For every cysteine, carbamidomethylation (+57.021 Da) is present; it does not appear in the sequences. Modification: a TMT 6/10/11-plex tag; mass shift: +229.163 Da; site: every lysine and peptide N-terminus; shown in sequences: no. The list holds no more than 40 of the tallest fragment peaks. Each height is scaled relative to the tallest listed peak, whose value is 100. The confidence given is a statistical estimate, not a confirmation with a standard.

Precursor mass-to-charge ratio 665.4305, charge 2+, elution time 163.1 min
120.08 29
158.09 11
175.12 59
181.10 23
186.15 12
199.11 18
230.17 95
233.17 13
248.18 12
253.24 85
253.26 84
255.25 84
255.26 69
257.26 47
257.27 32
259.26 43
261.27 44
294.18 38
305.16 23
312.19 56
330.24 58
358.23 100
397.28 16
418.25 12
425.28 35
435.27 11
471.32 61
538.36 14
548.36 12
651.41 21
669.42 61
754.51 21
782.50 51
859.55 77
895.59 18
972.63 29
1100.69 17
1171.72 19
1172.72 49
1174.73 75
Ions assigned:
b1: 358.23
whole tag: 230.17
y7: 859.55
b2: 471.32
b4: 669.42
y1: 175.12
a1: 330.24
int(LPT): 312.19
b5: 782.50
int(LPT-H2O): 294.18
int(LPTL): 425.28
imm. F: 120.08
y8: 972.63
y2-NH3: 305.16
a5: 754.51
b4-H2O: 651.41
b6: 895.59
int(PTLIL): 538.36
y4: 548.36
y3-NH3: 418.25
y1-NH3: 158.09
y3: 435.27
Peptide matches: {"QLPTLILFR": "99%"}
PTMs: only the fixed ones; Mass error: +6.1 ppm; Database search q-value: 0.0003; Protein: Thioredoxin domain-containing protein (MGAL_10B051243, A0A8B6EDP6); Location: 203-211; Taxon: Mytilus galloprovincialis; Residues the ladder does not order: P3-T4, L7-F8

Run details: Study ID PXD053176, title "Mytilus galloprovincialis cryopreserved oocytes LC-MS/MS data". The sample comes from Mytilus galloprovincialis. The study tests how two cryoprotectants, dimethyl sulfoxide and ethylene glycol, affect Mediterranean mussel oocytes, either alone with flash freezing or followed by monitored slow freezing, against seawater controls. Oocytes from four females were split into five treatments. The 20 samples were TMT-labelled and pooled, so each run holds a mix of conditions. Experimental condition: material: oocytes; multiplexed conditions: seawater control, DMSO 1.5 M, ethylene glycol 1.5 M, each cryoprotectant with flash freezing or monitored slow freezing; fraction: 8. The proteins underwent trypsin digestion. The peptides were measured on LTQ Orbitrap Elite.